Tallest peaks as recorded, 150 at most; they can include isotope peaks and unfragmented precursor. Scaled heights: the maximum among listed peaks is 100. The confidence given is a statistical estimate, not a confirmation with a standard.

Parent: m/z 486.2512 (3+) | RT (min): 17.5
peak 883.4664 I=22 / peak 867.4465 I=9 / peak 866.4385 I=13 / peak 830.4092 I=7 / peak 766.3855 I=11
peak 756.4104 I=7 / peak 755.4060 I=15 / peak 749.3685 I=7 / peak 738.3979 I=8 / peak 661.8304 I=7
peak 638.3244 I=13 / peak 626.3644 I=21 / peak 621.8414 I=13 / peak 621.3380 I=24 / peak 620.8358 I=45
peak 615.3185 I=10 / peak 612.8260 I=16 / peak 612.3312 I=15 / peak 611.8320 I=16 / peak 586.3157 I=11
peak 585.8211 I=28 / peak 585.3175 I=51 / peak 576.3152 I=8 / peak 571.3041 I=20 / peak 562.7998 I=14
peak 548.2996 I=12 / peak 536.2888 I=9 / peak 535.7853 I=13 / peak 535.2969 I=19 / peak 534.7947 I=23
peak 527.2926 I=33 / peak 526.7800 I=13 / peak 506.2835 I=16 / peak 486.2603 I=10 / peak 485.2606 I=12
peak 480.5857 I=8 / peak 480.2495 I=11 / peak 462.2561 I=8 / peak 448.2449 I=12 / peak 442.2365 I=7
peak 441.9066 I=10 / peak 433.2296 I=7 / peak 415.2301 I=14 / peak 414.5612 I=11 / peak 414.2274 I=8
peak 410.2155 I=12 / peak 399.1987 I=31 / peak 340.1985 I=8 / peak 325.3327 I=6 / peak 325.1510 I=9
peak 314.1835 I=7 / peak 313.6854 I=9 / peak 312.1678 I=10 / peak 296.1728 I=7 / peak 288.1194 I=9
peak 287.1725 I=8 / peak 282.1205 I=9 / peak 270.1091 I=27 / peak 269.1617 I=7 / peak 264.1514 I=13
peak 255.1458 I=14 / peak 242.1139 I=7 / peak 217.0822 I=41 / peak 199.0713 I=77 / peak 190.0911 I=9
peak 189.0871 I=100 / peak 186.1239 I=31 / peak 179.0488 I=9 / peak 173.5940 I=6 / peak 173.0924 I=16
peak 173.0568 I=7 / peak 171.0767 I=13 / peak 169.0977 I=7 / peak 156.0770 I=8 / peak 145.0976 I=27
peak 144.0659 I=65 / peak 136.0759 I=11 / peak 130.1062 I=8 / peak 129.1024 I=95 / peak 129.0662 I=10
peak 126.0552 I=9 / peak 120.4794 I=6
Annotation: 145.0976 (int. TA-CO); 173.0924 (int. TA); 186.1239 (int. GK); 189.0871 (a2); 190.0911 (a2 isotope); 199.0713 (b2-H2O); 217.0822 (b2); 255.1458 (y2); 264.1514 (y5^2+); 269.1617 (int. TGK-H2O); 270.1091 (b3-H2O); 282.1205 (int. SGH); 287.1725 (int. TGK); 288.1194 (b3); 312.1678 (y3); 313.6854 (y6^2+); 314.1835 (int. GKQ); 399.1987 (y4); 410.2155 (int. KSGH); 414.2274 (y12^3+); 414.5612 (y12^3+ isotope); 415.2301 (int. TGKQ); 433.2296 (y8-H2O^2+); 480.2495 (prec-H2O^3+); 480.5857 (prec-H2O^3+ isotope); 506.2835 (y9^2+); 527.2926 (y5); 534.7947 (y10^2+); 535.2969 (y10^2+ isotope); 576.3152 (y11-H2O^2+); 585.3175 (y11^2+); 585.8211 (y11^2+ isotope); 611.8320 (y12-H2O^2+); 612.3312 (y12-H2O^2+ isotope); 620.8358 (y12^2+); 621.3380 (y12^2+ isotope); 621.8414 (y12^2+ 2nd isotope); 626.3644 (y6); 755.4060 (y7); 756.4104 (y7 isotope); 866.4385 (y8-NH3); 867.4465 (y8-NH3 isotope); 883.4664 (y8)
Top candidate: DTATGKQEVKSGHV (confident, 99%)
Calculated monoisotopic mass: 1455.7318 Da; Precursor error: +0.0 ppm; Matched intensity: 63%; Protein: Protein 4.1 homolog isoform X1 (LOC113494423, A0A7E5VJS5); Protein's organism: Trichoplusia ni; Measured neutral mass: 1455.732 Da; Stretches of unproven order: D1-T2, H13-V14

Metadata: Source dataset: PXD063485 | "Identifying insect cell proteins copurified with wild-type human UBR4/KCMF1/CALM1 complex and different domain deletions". Origin (species): Trichoplusia ni. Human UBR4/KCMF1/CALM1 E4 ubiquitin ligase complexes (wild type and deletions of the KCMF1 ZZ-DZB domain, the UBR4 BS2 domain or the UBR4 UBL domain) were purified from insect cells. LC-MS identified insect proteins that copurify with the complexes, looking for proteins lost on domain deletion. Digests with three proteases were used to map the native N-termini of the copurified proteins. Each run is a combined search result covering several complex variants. Recorded for this sample: strain: High Five cells; material: purified recombinant human UBR4/KCMF1/CALM1 complex with copurified insect proteins; extract: HisTrap affinity and size-exclusion purification. Digestion enzyme: Asp-N. Run on Orbitrap Exploris 480, fragmented with HCD.